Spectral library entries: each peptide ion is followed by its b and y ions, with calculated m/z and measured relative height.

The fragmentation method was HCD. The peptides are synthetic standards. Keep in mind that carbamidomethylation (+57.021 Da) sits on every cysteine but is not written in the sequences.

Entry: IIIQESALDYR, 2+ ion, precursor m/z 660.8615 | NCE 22
<peaks>
1) mass 175.119 | intensity 4 | ann y1
2) mass 227.175 | intensity 96 | ann b2
3) mass 338.182 | intensity 19 | ann y2
4) mass 340.259 | intensity 22 | ann b3
5) mass 453.209 | intensity 17 | ann y3
6) mass 468.318 | intensity 12 | ann b4
7) mass 491.235 | intensity 15 | ann y8 2+
8) mass 547.777 | intensity 100 | ann y9 2+
9) mass 566.293 | intensity 16 | ann y4
10) mass 597.361 | intensity 16 | ann b5
11) mass 604.320 | intensity 7 | ann y10 2+
12) mass 637.330 | intensity 16 | ann y5
13) mass 684.393 | intensity 4 | ann b6
14) mass 724.362 | intensity 42 | ann y6
15) mass 755.430 | intensity 5 | ann b7
16) mass 853.405 | intensity 52 | ann y7
17) mass 868.514 | intensity 4 | ann b8
18) mass 981.464 | intensity 51 | ann y8
19) mass 983.541 | intensity 4 | ann b9
20) mass 1094.548 | intensity 60 | ann y9
21) mass 1207.632 | intensity 4 | ann y10
</peaks>

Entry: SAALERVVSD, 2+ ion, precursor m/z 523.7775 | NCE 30
<peaks>
1) mass 134.045 | intensity 19 | ann y1
2) mass 159.076 | intensity 86 | ann b2
3) mass 221.077 | intensity 100 | ann y2
4) mass 230.114 | intensity 60 | ann b3
5) mass 314.674 | intensity 7 | ann b6 2+
6) mass 320.145 | intensity 6 | ann y3
7) mass 343.198 | intensity 9 | ann b4
8) mass 364.208 | intensity 7 | ann b7 2+
9) mass 409.224 | intensity 5 | ann y7 2+
10) mass 444.743 | intensity 3 | ann y8 2+
11) mass 575.315 | intensity 20 | ann y5
12) mass 628.341 | intensity 18 | ann b6
13) mass 704.357 | intensity 73 | ann y6
14) mass 727.410 | intensity 38 | ann b7
15) mass 817.441 | intensity 68 | ann y7
16) mass 826.478 | intensity 73 | ann b8
17) mass 888.479 | intensity 100 | ann y8
18) mass 913.510 | intensity 7 | ann b9
19) mass 959.516 | intensity 3 | ann y9
</peaks>

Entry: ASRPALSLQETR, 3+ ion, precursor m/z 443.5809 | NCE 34
<peaks>
1) mass 158.092 | intensity 8 | ann b3 2+
2) mass 159.076 | intensity 1 | ann b2
3) mass 175.119 | intensity 23 | ann y1
4) mass 267.138 | intensity 2 | ann y4 2+
5) mass 276.167 | intensity 53 | ann y2
6) mass 298.679 | intensity 1 | ann b6 2+
7) mass 315.178 | intensity 21 | ann b3
8) mass 342.195 | intensity 6 | ann b7 2+
9) mass 405.209 | intensity 44 | ann y3
10) mass 412.230 | intensity 2 | ann b4
11) mass 483.267 | intensity 51 | ann b5
12) mass 533.268 | intensity 100 | ann y4
13) mass 596.352 | intensity 39 | ann b6
14) mass 629.349 | intensity 5 | ann y11 2+
15) mass 646.352 | intensity 25 | ann y5
16) mass 683.383 | intensity 55 | ann b7
17) mass 733.384 | intensity 24 | ann y6
18) mass 796.468 | intensity 9 | ann b8
</peaks>

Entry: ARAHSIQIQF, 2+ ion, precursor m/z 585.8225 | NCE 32
<peaks>
1) mass 166.086 | intensity 7 | ann y1
2) mass 262.140 | intensity 4 | ann b5 2+
3) mass 294.145 | intensity 10 | ann y2
4) mass 318.682 | intensity 7 | ann b6 2+
5) mass 382.712 | intensity 100 | ann b7 2+
6) mass 407.229 | intensity 2 | ann y3
7) mass 436.242 | intensity 9 | ann b4
8) mass 439.254 | intensity 20 | ann b8 2+
9) mass 503.283 | intensity 11 | ann b9 2+
10) mass 523.274 | intensity 9 | ann b5
11) mass 636.358 | intensity 30 | ann b6
12) mass 764.416 | intensity 45 | ann b7
13) mass 877.500 | intensity 28 | ann b8
14) mass 1005.559 | intensity 3 | ann b9
</peaks>

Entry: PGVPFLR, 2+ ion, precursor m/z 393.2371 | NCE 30
<peaks>
1) mass 155.081 | intensity 74 | ann b2
2) mass 175.119 | intensity 11 | ann y1
3) mass 254.150 | intensity 14 | ann b3
4) mass 266.666 | intensity 8 | ann y4 2+
5) mass 288.203 | intensity 3 | ann y2
6) mass 435.271 | intensity 5 | ann y3
7) mass 532.324 | intensity 100 | ann y4
8) mass 631.393 | intensity 8 | ann y5
9) mass 688.414 | intensity 40 | ann y6
</peaks>

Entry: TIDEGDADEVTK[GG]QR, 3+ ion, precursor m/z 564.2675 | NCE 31
<peaks>
1) mass 175.119 | intensity 12 | ann y1
2) mass 215.139 | intensity 28 | ann b2
3) mass 303.178 | intensity 23 | ann y2
4) mass 323.685 | intensity 6 | ann y4 2+
5) mass 330.166 | intensity 8 | ann b3
6) mass 373.219 | intensity 3 | ann y5 2+
7) mass 459.209 | intensity 2 | ann b4
8) mass 495.254 | intensity 2 | ann y7 2+
9) mass 530.773 | intensity 4 | ann y8 2+
10) mass 545.315 | intensity 28 | ann y3
11) mass 588.286 | intensity 4 | ann y9 2+
12) mass 616.797 | intensity 13 | ann y10 2+
13) mass 631.257 | intensity 4 | ann b6
14) mass 646.363 | intensity 100 | ann y4
15) mass 681.318 | intensity 6 | ann y11 2+
16) mass 738.832 | intensity 19 | ann y12 2+
17) mass 745.432 | intensity 41 | ann y5
18) mass 817.321 | intensity 6 | ann b8
19) mass 874.474 | intensity 25 | ann y6
20) mass 946.364 | intensity 3 | ann b9
21) mass 989.501 | intensity 33 | ann y7
22) mass 1060.538 | intensity 20 | ann y8
23) mass 1175.565 | intensity 3 | ann y9
24) mass 1232.587 | intensity 9 | ann y10
</peaks>

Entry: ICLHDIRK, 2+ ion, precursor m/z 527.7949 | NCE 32
<peaks>
1) mass 147.113 | intensity 11 | ann y1
2) mass 274.122 | intensity 56 | ann b2
3) mass 303.214 | intensity 7 | ann y2
4) mass 334.696 | intensity 28 | ann y5 2+
5) mass 387.206 | intensity 7 | ann b3
6) mass 391.238 | intensity 28 | ann y6 2+
7) mass 416.298 | intensity 63 | ann y3
8) mass 454.742 | intensity 8 | ann b7 2+
9) mass 471.253 | intensity 100 | ann y7 2+
10) mass 524.265 | intensity 5 | ann b4
11) mass 531.325 | intensity 35 | ann y4
12) mass 639.292 | intensity 26 | ann b5
13) mass 668.384 | intensity 66 | ann y5
14) mass 752.376 | intensity 2 | ann b6
15) mass 781.468 | intensity 75 | ann y6
16) mass 941.499 | intensity 22 | ann y7
</peaks>

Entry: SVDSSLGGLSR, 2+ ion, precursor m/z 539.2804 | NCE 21
<peaks>
1) mass 175.119 | intensity 2 | ann y1
2) mass 187.108 | intensity 60 | ann b2
3) mass 262.151 | intensity 8 | ann y2
4) mass 302.135 | intensity 20 | ann b3
5) mass 375.235 | intensity 3 | ann y3
6) mass 389.167 | intensity 9 | ann b4
7) mass 432.257 | intensity 14 | ann y4
8) mass 446.230 | intensity 8 | ann y9 2+
9) mass 476.199 | intensity 6 | ann b5
10) mass 489.278 | intensity 65 | ann y5
11) mass 495.764 | intensity 3 | ann y10 2+
12) mass 589.283 | intensity 7 | ann b6
13) mass 602.362 | intensity 26 | ann y6
14) mass 646.304 | intensity 3 | ann b7
15) mass 689.394 | intensity 19 | ann y7
16) mass 776.426 | intensity 22 | ann y8
17) mass 816.410 | intensity 2 | ann b9
18) mass 891.453 | intensity 100 | ann y9
</peaks>

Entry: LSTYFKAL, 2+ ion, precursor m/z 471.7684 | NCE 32
<peaks>
1) mass 132.102 | intensity 33 | ann y1
2) mass 201.123 | intensity 48 | ann b2
3) mass 203.139 | intensity 14 | ann y2
4) mass 302.171 | intensity 2 | ann b3
5) mass 321.186 | intensity 15 | ann y5 2+
6) mass 331.234 | intensity 100 | ann y3
7) mass 371.710 | intensity 4 | ann y6 2+
8) mass 406.221 | intensity 4 | ann b7 2+
9) mass 478.302 | intensity 95 | ann y4
10) mass 641.366 | intensity 46 | ann y5
11) mass 742.413 | intensity 30 | ann y6
12) mass 811.435 | intensity 10 | ann b7
13) mass 829.445 | intensity 35 | ann y7
</peaks>